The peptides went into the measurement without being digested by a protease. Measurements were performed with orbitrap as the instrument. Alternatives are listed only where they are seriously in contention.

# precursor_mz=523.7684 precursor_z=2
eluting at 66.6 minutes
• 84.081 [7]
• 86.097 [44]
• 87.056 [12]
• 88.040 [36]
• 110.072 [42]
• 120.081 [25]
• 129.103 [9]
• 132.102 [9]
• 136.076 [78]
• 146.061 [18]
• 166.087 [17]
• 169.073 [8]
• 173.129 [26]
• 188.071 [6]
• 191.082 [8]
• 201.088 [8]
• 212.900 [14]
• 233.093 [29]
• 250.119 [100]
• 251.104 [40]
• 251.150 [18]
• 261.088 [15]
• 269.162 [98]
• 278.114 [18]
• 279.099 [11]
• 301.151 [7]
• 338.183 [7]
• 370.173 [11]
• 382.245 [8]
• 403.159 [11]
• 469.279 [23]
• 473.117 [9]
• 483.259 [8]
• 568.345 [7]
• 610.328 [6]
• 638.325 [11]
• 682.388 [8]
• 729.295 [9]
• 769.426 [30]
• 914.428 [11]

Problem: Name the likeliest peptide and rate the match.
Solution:
1. NYSNVSIHL: 0.99

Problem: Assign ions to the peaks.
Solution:
86.10 → L/I immonium
87.06 → a(1)
110.07 → H immonium
132.10 → y(1)
136.08 → Y immonium
233.09 → int YS-H2O
250.12 → a(2)
251.10 → int YS
251.15 → y(2)-H2O
261.09 → b(2)-NH3
269.16 → y(2)
278.11 → b(2)
301.15 → int SNV
338.18 → int SIH
382.25 → y(3)
469.28 → y(4)
568.35 → y(5)
682.39 → y(6)
769.43 → y(7)

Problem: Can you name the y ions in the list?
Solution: y1, y2, y3, y4, y5, y6 and y7.